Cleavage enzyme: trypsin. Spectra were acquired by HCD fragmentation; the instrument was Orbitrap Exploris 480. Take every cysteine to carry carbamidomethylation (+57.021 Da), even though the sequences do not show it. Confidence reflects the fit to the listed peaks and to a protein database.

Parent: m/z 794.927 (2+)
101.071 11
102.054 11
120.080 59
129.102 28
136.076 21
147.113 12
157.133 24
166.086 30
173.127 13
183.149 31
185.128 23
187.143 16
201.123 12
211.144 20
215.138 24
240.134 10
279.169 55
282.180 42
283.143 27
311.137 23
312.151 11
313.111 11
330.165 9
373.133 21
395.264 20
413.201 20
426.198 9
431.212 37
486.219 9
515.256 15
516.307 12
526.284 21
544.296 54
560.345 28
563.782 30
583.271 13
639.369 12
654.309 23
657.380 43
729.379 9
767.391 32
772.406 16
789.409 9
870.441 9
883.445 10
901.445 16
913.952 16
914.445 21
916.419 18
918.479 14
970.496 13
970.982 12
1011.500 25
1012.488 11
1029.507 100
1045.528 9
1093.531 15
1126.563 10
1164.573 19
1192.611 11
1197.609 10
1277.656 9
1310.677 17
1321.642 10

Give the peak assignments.
166.086	y1
279.169	y2
560.345	y5
215.138	b2
330.165	b3
431.212	b4
544.296	b5
657.380	b6
772.406	b7
901.445	b8
1029.507	b9
1126.563	b10
1310.677	b12
312.151	b3-H2O
413.201	b4-H2O
526.284	b5-H2O
639.369	b6-H2O
883.445	b8-H2O
1011.500	b9-H2O
1012.488	b9-NH3
187.143	a2
157.133	internal LA-CO
183.149	internal PL-CO
185.128	internal LA
211.144	internal PL
282.180	internal PLA
373.133	internal DEQ
395.264	internal PLAI
486.219	internal IDEQ
101.071	immonium Q
102.054	immonium E
120.080	immonium F

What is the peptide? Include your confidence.
* ITDTLIDEQPLAIF (confidence 99%)

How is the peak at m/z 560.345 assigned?
What appears at m/z 560.345 is y5, namely the last 5 residues (PLAIF), charge 1+.

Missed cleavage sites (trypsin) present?
None.